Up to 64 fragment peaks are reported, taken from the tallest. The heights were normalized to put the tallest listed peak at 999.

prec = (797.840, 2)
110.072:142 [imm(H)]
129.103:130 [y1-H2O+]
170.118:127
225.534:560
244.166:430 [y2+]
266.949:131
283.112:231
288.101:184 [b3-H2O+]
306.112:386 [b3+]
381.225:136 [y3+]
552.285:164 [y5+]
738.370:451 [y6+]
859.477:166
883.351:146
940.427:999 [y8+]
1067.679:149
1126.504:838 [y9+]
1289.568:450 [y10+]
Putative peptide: GTM(ox)YWSDWGNHPK
Certainty: 0.99
Calculated mass: 1593.6671 Da | Explained intensity: 74% | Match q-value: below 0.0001 | Neutral mass: 1593.665 Da | Residues whose order the peaks leave open: G1-M3, S6-D7, G9-N10, P12-K13

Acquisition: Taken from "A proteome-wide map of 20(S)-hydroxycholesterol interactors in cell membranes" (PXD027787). The sample originates from Mus musculus. A biotinylated, photoreactive chemoproteomics probe mimicking the osteogenic oxysterol 20(S)-hydroxycholesterol was used to map its protein interactors in membranes of living mouse fibroblasts. Probe pulldowns with competition by 20(S)-hydroxycholesterol and related sterols were quantified by TMT multiplexing or label-free analysis. The sample: strain: NIH3T3; material: cell lysate; extract: biotinylated 20(S)-hydroxycholesterol probe pulldown. Peptides were produced with trypsin as the protease. How were the ions fragmented? By HCD.